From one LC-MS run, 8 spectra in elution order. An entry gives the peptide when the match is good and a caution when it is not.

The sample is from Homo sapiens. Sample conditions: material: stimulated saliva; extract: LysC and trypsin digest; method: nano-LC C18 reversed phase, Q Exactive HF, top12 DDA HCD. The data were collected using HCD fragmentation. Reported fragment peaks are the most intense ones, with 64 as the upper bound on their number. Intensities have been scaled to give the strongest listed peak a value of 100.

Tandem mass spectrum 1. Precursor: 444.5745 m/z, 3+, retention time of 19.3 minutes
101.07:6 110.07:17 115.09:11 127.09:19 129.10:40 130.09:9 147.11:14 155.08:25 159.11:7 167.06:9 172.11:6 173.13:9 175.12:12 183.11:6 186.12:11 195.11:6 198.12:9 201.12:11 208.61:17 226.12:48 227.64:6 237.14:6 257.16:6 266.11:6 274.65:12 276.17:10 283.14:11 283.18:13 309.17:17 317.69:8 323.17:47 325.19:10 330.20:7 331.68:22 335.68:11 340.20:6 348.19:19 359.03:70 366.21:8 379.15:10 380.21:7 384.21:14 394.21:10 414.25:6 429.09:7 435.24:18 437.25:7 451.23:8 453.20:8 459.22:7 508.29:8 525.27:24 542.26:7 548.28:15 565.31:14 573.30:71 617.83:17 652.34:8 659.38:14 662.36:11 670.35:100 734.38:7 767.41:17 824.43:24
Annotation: {"immonium Q": 101.07, "a2": 127.09, "y1-H2O": 129.10, "y1-NH3": 130.09, "y1": 147.11, "b2": 155.08, "internal GK": 186.12, "internal PP": 195.11, "internal PQ-CO": 198.12, "internal PQ": 226.12, "b6-NH3++": 274.65, "internal PQG": 283.14, "b3": 283.18, "b7-NH3++": 323.17, "b7++": 331.68, "y7++": 335.68, "y4": 348.19, "b8++": 380.21, "y8++": 384.21, "y5-NH3": 459.22, "b5": 508.29, "y11++": 525.27, "b6-NH3": 548.28, "b6": 565.31, "y6": 573.30, "y13++": 617.83, "y7-H2O": 652.34, "b7": 662.36, "y7": 670.35, "y8": 767.41, "y9": 824.43}
Match: PGKPQGPPPQGGSK [0.99]
Elemental formula: C58H94N18O18
Calculated mass: 1330.6993 Da
Share of listed intensity explained: 64%
Bond coverage: 9 of 13
Source protein: Basic salivary proline-rich protein 2 (PRB2, P02812)
Species: Homo sapiens

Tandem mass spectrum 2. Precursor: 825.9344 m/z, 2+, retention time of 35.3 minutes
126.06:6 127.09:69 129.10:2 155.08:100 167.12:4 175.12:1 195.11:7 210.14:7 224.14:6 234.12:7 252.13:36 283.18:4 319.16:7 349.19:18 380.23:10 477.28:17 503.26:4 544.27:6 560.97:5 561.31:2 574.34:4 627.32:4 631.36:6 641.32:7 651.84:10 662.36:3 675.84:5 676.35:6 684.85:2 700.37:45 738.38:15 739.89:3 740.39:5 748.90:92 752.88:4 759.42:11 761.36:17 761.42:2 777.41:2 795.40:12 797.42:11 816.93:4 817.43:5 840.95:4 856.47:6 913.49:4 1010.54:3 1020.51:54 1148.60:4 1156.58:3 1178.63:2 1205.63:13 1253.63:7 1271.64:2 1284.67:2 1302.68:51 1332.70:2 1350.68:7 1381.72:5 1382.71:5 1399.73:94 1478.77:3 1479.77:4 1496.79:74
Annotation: {"a2": 127.09, "y1-H2O": 129.10, "b2": 155.08, "internal PP-CO": 167.12, "internal PP": 195.11, "a3": 224.14, "b3-H2O": 234.12, "b3": 252.13, "internal PGK": 283.18, "y3": 319.16, "b4": 349.19, "internal PPGK": 380.23, "internal PPPGK": 477.28, "b6": 503.26, "y5": 544.27, "internal PPPPGK": 574.34, "b7": 631.36, "y6": 641.32, "y13++": 651.84, "y14++": 700.37, "y7": 738.38, "y15-H2O++": 739.89, "y15-NH3++": 740.39, "y15++": 748.90, "b16++": 752.88, "y8": 795.40, "y16++": 797.42, "prec-H2O++": 816.93, "prec-NH3++": 817.43, "b9": 856.47, "b10": 913.49, "b11": 1010.54, "y10": 1020.51, "y11": 1148.60, "y12": 1205.63, "y13-H2O": 1284.67, "y13": 1302.68, "b14": 1332.70, "y14-H2O": 1381.72, "y14-NH3": 1382.71, "y14": 1399.73, "y15-H2O": 1478.77, "y15-NH3": 1479.77, "y15": 1496.79}
Match: GPPPPGKPQGPPPQGDK [0.99]
Elemental formula: C74H115N21O22
Calculated mass: 1649.8526 Da
Share of listed intensity explained: 90%
Bond coverage: 13 of 16

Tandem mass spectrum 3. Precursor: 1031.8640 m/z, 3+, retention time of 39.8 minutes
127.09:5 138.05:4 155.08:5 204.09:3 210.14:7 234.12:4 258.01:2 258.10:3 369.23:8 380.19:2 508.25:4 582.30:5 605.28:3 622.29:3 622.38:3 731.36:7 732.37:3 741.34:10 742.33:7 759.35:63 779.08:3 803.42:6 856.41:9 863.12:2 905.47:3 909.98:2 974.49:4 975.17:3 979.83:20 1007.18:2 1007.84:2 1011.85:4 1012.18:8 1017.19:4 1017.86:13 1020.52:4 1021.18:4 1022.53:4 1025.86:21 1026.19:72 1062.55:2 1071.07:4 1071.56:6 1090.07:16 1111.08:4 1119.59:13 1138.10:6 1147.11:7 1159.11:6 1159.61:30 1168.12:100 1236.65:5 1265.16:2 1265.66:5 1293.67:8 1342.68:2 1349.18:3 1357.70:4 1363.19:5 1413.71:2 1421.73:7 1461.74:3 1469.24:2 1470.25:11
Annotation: {"a2": 127.09, "b2": 155.08, "b3-H2O": 234.12, "y3": 369.23, "b4": 380.19, "b5": 508.25, "b7": 622.29, "y5": 622.38, "a8": 731.36, "b8-H2O": 741.34, "b8-NH3": 742.33, "b8": 759.35, "y15++": 803.42, "b9": 856.41, "y17++": 909.98, "b20-NH3++": 974.49, "y19++": 1022.53, "prec-H2O+++": 1025.86, "prec-NH3+++": 1026.19, "y20-NH3++": 1062.55, "y20++": 1071.07, "y20++ iso1": 1071.56, "y21-NH3++": 1111.08, "y21++": 1119.59, "y22-NH3++": 1159.61, "y22++": 1168.12, "y23++": 1236.65, "y24++": 1265.16, "y25++": 1293.67, "y26-NH3++": 1349.18, "y26++": 1357.70, "b27++": 1363.19, "y27++": 1421.73, "y28-NH3++": 1461.74, "y28++": 1470.25}
Match: GPPQQGGHPPPPQGRPQGPPQQGGHPRPPR [0.90]
Elemental formula: C134H205N49O37
Calculated mass: 3092.5666 Da
Share of listed intensity explained: 75%
Bond coverage: 14 of 29
Source protein: Salivary acidic proline-rich phosphoprotein 1/2 (PRH1, P02810)
Species: Homo sapiens

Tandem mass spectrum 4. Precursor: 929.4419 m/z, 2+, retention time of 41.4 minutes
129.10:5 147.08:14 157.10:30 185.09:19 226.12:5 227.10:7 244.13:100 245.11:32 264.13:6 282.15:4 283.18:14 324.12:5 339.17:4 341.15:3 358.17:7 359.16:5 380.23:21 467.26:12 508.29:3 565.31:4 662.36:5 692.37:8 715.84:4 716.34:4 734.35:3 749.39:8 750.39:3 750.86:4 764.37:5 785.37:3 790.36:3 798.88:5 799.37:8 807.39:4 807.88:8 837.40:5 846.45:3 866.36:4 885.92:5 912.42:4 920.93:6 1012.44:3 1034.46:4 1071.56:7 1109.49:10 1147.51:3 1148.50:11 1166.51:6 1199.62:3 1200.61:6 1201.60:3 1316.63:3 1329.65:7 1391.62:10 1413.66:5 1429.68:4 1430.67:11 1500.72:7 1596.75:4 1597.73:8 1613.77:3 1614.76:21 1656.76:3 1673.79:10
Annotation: {"y1": 147.08, "a2": 157.10, "b2": 185.09, "y2-H2O": 226.12, "y2-NH3": 227.10, "y2": 244.13, "b3-H2O": 264.13, "b3": 282.15, "internal PGK": 283.18, "b4": 339.17, "y3-NH3": 341.15, "y3": 358.17, "internal PPGK": 380.23, "b5": 467.26, "internal PGKPQ": 508.29, "internal PGKPQG": 565.31, "b7": 692.37, "b8": 749.39, "b15++": 750.86, "b16-H2O++": 798.88, "b16-NH3++": 799.37, "b16++": 807.88, "y16++": 837.40, "b9": 846.45, "y17++": 885.92, "prec-NH3++": 920.93, "y9": 1012.44, "b11": 1071.56, "y10": 1109.49, "y11-H2O": 1148.50, "y11": 1166.51, "b13": 1329.65, "y13": 1391.62, "b15": 1500.72, "b16-H2O": 1596.75, "b16-NH3": 1597.73, "b16": 1614.76, "y16-NH3": 1656.76, "y16": 1673.79}
Match: SPPGKPQGPPQQ(deam)EGNNPQ [0.90]
Elemental formula: C78H120N24O29
Calculated mass: 1856.8653 Da
Share of listed intensity explained: 76%
Bond coverage: 13 of 17

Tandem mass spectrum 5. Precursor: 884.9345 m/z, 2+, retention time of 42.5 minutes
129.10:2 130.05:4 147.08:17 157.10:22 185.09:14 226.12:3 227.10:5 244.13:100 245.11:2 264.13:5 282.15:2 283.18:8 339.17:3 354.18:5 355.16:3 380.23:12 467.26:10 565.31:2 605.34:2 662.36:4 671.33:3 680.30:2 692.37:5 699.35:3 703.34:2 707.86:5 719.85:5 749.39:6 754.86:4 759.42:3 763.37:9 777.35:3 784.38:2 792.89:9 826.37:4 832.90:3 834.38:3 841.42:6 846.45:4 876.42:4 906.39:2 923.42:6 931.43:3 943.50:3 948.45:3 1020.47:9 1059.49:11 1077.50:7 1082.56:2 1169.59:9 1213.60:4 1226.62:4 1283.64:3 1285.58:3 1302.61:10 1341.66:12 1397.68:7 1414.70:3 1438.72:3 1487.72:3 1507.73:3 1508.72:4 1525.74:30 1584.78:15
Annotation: {"y1-NH3": 130.05, "y1": 147.08, "a2": 157.10, "b2": 185.09, "y2-H2O": 226.12, "y2-NH3": 227.10, "y2": 244.13, "b3-H2O": 264.13, "b3": 282.15, "internal PGK": 283.18, "b4": 339.17, "y3-H2O": 354.18, "y3-NH3": 355.16, "internal PPGK": 380.23, "b5": 467.26, "internal PGKPQG": 565.31, "internal PPGKPQ": 605.34, "b7": 692.37, "b15++": 699.35, "b8": 749.39, "b16-NH3++": 754.86, "b16++": 763.37, "y16-NH3++": 784.38, "y16++": 792.89, "y8": 826.37, "y17-NH3++": 832.90, "y17++": 841.42, "b9": 846.45, "prec-NH3++": 876.42, "y9-NH3": 906.39, "y9": 923.42, "b10": 943.50, "y10": 1020.47, "y11": 1077.50, "b12": 1169.59, "b13": 1226.62, "b14": 1283.64, "y13-NH3": 1285.58, "y13": 1302.61, "b15": 1397.68, "y15": 1487.72, "b16-H2O": 1507.73, "b16-NH3": 1508.72, "b16": 1525.74, "y16": 1584.78}
Match: SPPGKPQGPPPQ(deam)GGNQPQ [0.99]
Elemental formula: C76H117N23O26
Calculated mass: 1767.8540 Da
Share of listed intensity explained: 84%
Bond coverage: 15 of 17

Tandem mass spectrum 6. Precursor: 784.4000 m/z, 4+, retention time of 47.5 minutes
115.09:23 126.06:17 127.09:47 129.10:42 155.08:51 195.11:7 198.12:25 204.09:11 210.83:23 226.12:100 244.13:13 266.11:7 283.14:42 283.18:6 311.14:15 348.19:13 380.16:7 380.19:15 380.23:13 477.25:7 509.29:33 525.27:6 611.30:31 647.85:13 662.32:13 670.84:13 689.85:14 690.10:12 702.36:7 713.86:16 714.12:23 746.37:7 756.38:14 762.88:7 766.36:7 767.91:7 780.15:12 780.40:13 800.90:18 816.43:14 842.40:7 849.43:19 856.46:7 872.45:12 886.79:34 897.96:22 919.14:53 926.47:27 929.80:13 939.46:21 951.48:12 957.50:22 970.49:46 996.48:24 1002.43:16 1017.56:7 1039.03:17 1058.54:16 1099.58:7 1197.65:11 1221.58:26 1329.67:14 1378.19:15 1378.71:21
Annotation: {"internal GP-CO": 127.09, "internal GP": 155.08, "internal PP": 195.11, "a2": 198.12, "b2": 226.12, "b3-NH3": 266.11, "b3": 283.14, "internal PGK": 283.18, "y3": 348.19, "b4": 380.19, "internal PPGK": 380.23, "b5": 477.25, "y12++": 611.30, "b14-NH3++": 662.32, "b14++": 670.84, "b7": 702.36, "y29++++": 713.86, "y29++++ iso1": 714.12, "prec-NH3++++": 780.15, "prec-NH3++++ iso1": 780.40, "y16++": 800.90, "b17++": 816.43, "y8": 842.40, "y17++": 849.43, "b27+++": 872.45, "y27+++": 886.79, "y18++": 897.96, "y28+++": 919.14, "y19++": 926.47, "b29+++": 929.80, "y9": 939.46, "y29+++": 951.48, "b20++": 957.50, "y30+++": 970.49, "y10": 996.48, "y21++": 1039.03, "b11": 1058.54, "y12": 1221.58, "y27++": 1329.67, "y28++": 1378.19}
Match: PQGPPPQGGNKPQGPPPPGKPQGPPPQGDNKS [0.99]
Elemental formula: C137H212N42O43
Calculated mass: 3133.5693 Da
Share of listed intensity explained: 72%
Bond coverage: 17 of 31
Source protein: Basic salivary proline-rich protein 2 (PRB2, P02812)
Species: Homo sapiens

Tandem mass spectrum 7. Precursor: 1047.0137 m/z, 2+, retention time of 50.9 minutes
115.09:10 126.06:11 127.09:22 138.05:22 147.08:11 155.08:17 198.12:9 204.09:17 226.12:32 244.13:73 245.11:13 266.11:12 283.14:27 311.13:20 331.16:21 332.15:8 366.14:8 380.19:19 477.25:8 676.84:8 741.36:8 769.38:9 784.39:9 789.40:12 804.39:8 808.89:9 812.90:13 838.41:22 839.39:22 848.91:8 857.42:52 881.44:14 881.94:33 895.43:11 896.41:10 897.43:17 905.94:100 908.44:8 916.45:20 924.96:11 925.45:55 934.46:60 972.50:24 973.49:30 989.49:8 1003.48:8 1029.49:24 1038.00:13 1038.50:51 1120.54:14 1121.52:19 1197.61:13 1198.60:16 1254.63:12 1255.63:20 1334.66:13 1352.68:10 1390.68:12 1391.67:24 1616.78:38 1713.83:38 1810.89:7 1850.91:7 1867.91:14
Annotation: {"internal GP-CO": 127.09, "y1": 147.08, "internal GP": 155.08, "a2": 198.12, "b2": 226.12, "y2": 244.13, "b3-NH3": 266.11, "b3": 283.14, "y3": 331.16, "b4": 380.19, "b5": 477.25, "b14++": 676.84, "b16++": 789.40, "y16++": 808.89, "y8": 838.41, "y17-NH3++": 848.91, "y17++": 857.42, "b18++": 881.94, "y9": 895.43, "y18-NH3++": 897.43, "y18++": 905.94, "b19-H2O++": 916.45, "b19++": 925.45, "y19++": 934.46, "b10": 972.50, "y20-H2O++": 989.49, "prec-H2O++": 1038.00, "prec-NH3++": 1038.50, "y11": 1121.52, "b12": 1198.60, "b13": 1255.63, "y13": 1334.66, "b14": 1352.68, "y14": 1391.67, "y16": 1616.78, "y17": 1713.83, "y18": 1810.89, "y19": 1867.91}
Match: PQGPPPQGGRPQ(deam)GPPQGQSPQ [0.90]; PQGPPPQ(deam)GGRPQGPPQGQSPQ [0.05]
The site of the modification is ambiguous.
Elemental formula: C89H137N29O30
Calculated mass: 2092.0086 Da
Share of listed intensity explained: 74%
Bond coverage: 14 of 20
Source protein: Salivary acidic proline-rich phosphoprotein 1/2 (PRH1, P02810)
Species: Homo sapiens

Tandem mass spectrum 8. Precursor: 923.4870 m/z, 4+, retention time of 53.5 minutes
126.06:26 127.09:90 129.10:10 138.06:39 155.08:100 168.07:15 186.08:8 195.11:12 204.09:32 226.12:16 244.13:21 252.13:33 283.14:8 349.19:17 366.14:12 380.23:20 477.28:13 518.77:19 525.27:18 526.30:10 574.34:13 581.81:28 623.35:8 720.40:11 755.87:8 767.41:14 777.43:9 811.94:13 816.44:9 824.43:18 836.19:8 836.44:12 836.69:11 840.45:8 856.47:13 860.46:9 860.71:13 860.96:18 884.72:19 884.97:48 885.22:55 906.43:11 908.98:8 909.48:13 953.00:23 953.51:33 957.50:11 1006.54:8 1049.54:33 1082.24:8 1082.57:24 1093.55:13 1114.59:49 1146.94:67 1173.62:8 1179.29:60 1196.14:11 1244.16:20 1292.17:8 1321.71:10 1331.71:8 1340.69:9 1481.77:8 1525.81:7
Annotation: {"a2": 127.09, "y1-H2O": 129.10, "b2": 155.08, "internal PP": 195.11, "internal PQ": 226.12, "b3": 252.13, "internal PQG": 283.14, "b4": 349.19, "internal PPGK": 380.23, "internal PPPGK": 477.28, "y11++": 525.27, "internal PPPPGK": 574.34, "y8": 767.41, "y17++": 811.94, "y9": 824.43, "y18++": 840.45, "y36++++": 860.46, "y36++++ iso1": 860.71, "y36++++ iso2": 860.96, "y37++++": 884.72, "b19-NH3++": 884.97, "y38++++": 908.98, "y20++": 953.00, "y20++ iso1": 953.51, "y11": 1049.54, "y34+++": 1082.24, "y34+++ iso1": 1082.57, "y35+++": 1114.59, "y36+++": 1146.94, "y37+++": 1179.29, "y27++": 1292.17, "y14": 1331.71, "y28++": 1340.69, "y31++": 1481.77, "y16": 1525.81}
Match: GPPPPPGKPQGPPPQGGNKPQGPPPPGKPQGPPPQGGSK via the M+1 peak [0.60]; GPPPPPGKPQGPPPQGGN(deam)KPQGPPPPGKPQGPPPQGGSK [0.15]; GPPPPPGKPQGPPPQ(deam)GGNKPQGPPPPGKPQGPPPQGGSK [0.10]; GPPPPPGKPQ(deam)GPPPQGGNKPQGPPPPGKPQGPPPQGGSK [0.05]
Source protein: Basic salivary proline-rich protein 2 (PRB2, P02812)
Species: Homo sapiens